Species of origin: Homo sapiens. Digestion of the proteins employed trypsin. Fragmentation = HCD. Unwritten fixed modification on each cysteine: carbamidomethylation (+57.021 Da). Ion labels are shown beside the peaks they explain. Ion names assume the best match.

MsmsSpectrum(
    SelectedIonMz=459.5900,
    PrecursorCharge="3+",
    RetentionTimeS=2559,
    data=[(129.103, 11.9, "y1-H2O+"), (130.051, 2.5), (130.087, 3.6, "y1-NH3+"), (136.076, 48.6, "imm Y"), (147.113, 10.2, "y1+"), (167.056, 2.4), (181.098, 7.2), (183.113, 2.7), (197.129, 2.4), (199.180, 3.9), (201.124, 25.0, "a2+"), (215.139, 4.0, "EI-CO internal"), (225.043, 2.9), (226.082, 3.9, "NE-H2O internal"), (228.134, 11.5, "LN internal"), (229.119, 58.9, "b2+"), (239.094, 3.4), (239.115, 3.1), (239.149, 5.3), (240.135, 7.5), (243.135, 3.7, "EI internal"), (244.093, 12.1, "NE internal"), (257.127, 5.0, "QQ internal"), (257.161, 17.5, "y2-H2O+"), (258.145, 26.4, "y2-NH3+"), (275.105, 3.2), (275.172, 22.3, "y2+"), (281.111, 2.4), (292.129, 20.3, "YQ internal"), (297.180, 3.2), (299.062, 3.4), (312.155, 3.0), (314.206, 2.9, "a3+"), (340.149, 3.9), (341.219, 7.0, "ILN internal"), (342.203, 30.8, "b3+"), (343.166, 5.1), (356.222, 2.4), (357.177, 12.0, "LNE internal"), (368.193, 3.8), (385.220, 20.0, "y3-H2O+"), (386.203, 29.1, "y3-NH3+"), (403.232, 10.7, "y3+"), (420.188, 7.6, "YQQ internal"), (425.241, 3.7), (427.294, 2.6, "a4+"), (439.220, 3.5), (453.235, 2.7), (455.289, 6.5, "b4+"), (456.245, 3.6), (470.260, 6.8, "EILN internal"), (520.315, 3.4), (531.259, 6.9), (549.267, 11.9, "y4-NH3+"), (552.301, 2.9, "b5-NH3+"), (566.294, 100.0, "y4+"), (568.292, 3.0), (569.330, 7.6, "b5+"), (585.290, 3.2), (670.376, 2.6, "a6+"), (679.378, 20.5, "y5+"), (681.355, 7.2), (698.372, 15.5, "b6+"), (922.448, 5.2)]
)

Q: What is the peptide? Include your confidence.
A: VEILNELYQQK
ID confidence: highly likely

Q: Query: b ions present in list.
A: b2, b3, b4, b5 and b6.

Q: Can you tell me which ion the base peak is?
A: The ion y4+ gives the peak at m/z 566.294; it corresponds to the last 4 residues (YQQK), charge 1+.

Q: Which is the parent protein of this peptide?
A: Transport and Golgi organization protein 1 homolog (MIA3, Q5JRA6), residues 1520 to 1530.

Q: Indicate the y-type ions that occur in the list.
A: y1, y2, y3, y4 and y5.